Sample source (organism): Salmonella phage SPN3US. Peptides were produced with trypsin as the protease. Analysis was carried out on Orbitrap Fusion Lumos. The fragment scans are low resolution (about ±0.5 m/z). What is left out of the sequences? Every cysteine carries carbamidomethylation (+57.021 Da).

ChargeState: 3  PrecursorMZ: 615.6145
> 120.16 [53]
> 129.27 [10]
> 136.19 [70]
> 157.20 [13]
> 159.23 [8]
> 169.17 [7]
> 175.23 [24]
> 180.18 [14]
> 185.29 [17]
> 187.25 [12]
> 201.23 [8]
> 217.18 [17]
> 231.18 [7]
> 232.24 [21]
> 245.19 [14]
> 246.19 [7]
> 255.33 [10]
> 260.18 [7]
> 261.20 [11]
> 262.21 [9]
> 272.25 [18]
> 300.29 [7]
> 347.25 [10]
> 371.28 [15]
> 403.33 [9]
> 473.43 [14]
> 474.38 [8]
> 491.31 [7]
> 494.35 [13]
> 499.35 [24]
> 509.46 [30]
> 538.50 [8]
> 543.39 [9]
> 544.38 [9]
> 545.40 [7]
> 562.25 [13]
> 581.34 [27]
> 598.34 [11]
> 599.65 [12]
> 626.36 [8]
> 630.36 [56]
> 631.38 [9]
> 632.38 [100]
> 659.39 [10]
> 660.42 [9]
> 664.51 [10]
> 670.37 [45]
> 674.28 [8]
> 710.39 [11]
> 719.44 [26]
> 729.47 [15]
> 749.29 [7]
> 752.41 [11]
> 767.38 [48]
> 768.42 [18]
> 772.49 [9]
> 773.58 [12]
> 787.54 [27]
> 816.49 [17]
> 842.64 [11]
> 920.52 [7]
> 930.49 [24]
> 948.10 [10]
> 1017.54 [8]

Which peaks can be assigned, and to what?
y1	175.23
y2	232.24
y3	347.25
y4	494.35
y5	581.34
y6	710.39
y7	767.38
y8	930.49
b2	159.23
y1-H2O	157.20
b6-H2O	598.34
b7-NH3	670.37
a3	245.19
a7	659.39
imm F	120.16
imm Y	136.19
y7 isotope	768.42

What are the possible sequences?
GTNETLADLYGESFDGR (firm, 99%)

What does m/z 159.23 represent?
The ion observed at m/z 159.23 is b2. It represents the first 2 residues (GT), charge 1+.

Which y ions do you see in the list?
y1, y2, y3, y4, y5, y6, y7 and y8.

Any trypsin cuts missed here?
Zero.